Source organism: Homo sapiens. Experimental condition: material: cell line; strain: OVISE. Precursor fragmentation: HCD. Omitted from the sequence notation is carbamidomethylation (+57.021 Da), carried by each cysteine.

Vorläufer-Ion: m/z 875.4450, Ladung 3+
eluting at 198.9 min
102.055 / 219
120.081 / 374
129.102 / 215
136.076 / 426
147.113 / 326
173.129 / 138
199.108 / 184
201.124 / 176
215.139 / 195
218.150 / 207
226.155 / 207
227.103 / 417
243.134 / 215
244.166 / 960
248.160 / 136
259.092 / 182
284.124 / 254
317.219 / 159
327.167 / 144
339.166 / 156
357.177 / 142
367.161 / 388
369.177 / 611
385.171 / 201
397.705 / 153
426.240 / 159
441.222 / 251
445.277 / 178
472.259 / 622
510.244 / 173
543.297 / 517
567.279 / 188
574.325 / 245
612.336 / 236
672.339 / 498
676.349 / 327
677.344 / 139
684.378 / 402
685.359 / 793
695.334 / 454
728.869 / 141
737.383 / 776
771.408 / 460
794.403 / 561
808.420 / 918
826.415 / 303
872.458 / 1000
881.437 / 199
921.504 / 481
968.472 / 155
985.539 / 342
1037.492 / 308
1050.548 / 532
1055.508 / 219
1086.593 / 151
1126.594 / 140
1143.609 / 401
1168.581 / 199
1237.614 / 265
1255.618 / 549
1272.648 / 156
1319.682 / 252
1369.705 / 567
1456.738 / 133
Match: PGVDPTQVSSSLSPEGTLTVEAPMPK
Confidence: 0.99
Molecular formula: C113H186N28O41S
Bonds covered: 20 of 25
Species: Homo sapiens
Neutral mass: 2623.313 Da
Residues whose order the peaks leave open: P1-D4, P5-T6, P23-M24
Annotation: 102.055 (immonium E) | 129.102 (y1-18) | 147.113 (y1) | 173.129 (int. SL-28) | 199.108 (int. PT) | 201.124 (int. SL) | 215.139 (int. TL) | 226.155 (a3) | 227.103 (int. PE) | 244.166 (y2) | 284.124 (int. PEG) | 327.167 (int. PTQ) | 369.177 (b4) | 385.171 (int. PEGT) | 472.259 (y4) | 543.297 (y5) | 567.279 (b6) | 672.339 (y6) | 676.349 (y13-18^2) | 685.359 (y13^2) | 695.334 (b7) | 728.869 (y14^2) | 771.408 (y7) | 794.403 (b8) | 872.458 (y8) | 881.437 (b9) | 968.472 (b10) | 985.539 (y9) | 1037.492 (b11-18) | 1055.508 (b11) | 1086.593 (y10) | 1143.609 (y11) | 1168.581 (b12) | 1237.614 (b13-18) | 1255.618 (b13) | 1272.648 (y12) | 1369.705 (y13) | 1456.738 (y14)